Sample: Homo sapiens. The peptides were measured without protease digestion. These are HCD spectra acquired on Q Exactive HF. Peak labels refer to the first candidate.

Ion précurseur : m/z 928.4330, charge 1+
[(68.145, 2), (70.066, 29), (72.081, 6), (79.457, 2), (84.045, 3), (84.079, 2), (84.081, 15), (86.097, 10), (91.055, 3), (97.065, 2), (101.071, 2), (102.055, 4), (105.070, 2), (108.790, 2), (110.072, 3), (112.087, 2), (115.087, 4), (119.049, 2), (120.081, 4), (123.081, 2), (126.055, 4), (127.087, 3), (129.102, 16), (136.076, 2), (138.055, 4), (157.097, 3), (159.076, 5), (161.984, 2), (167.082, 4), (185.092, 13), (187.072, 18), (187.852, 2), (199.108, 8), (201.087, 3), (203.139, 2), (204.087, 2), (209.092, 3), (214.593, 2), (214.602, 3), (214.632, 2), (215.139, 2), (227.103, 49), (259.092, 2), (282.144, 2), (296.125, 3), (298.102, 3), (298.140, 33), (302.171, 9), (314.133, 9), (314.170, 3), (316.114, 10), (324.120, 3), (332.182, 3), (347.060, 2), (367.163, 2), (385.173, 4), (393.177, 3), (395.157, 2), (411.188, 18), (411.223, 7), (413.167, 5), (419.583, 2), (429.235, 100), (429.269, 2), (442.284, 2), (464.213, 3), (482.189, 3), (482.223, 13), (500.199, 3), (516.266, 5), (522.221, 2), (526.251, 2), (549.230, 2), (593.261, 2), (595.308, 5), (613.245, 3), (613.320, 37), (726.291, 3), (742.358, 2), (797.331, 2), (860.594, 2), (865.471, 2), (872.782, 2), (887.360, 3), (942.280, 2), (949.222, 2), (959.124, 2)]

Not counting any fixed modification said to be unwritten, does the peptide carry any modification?
No modifications to list.

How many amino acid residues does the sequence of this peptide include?
9 amino acid residues.

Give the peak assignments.
| m/z | ion |
|---|---|
| 70.07 | immonium P |
| 84.05 | immonium E-H2O |
| 86.10 | immonium L/I |
| 102.06 | immonium E |
| 157.10 | int PS-CO |
| 159.08 | a2 |
| 167.08 | int PS-H2O |
| 185.09 | int PS |
| 187.07 | b2 |
| 199.11 | int EP-CO |
| 201.09 | int EA |
| 203.14 | y2 |
| 209.09 | int EP-H2O |
| 227.10 | int EP |
| 259.09 | int EE |
| 282.14 | int PSP |
| 296.13 | int EPS-H2O |
| 298.14 | int PEA |
| 314.13 | int EPS |
| 314.17 | y3-H2O |
| 316.11 | b3 |
| 332.18 | y3 |
| 385.17 | a4 |
| 395.16 | b4-H2O |
| 411.19 | int EPSP |
| 411.22 | y4-H2O |
| 413.17 | b4 |
| 429.24 | y4 |
| 482.19 | b5-H2O |
| 482.22 | int PSPEA |
| 500.20 | b5 |
| 516.27 | y5 |
| 595.31 | y6-H2O |
| 613.32 | y6 |
| 726.29 | b7 |
| 742.36 | y7 |
| 797.33 | b8 |

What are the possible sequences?
GEEPSPEAL
Reliability: 99%
Other possibilities: n/a

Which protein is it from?
Serine/threonine-protein kinase SIK3 (SIK3, Q9Y2K2), residues 451 to 459.

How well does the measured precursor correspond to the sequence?
m/z (calc) = 928.4258; error = +7.7 ppm.